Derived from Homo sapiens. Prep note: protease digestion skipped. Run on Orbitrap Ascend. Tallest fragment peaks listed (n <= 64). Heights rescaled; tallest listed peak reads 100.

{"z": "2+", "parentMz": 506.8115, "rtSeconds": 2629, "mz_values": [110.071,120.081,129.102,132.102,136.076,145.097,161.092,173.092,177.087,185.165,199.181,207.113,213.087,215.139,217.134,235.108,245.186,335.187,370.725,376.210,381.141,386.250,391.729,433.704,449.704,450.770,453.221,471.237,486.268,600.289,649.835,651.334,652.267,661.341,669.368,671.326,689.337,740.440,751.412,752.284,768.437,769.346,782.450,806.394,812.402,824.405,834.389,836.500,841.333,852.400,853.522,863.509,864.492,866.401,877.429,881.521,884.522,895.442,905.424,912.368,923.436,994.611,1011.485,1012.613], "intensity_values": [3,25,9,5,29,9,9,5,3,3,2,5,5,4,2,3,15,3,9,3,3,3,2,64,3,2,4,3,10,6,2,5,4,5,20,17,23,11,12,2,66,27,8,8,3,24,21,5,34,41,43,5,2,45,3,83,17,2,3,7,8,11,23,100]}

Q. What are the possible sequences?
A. KTRPGEVLI (confidence 0.99)

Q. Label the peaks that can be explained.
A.
y1: 132.102
y2: 245.186
b6++: 335.187
b7-NH3++: 376.210
b3: 386.250
b6: 669.368
a7: 740.440
b7-NH3: 751.412
b7: 768.437
a8: 853.522
b8-H2O: 863.509
b8-NH3: 864.492
b8: 881.521
y8: 884.522
prec: 1012.613

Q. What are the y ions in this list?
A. y1, y2 and y8.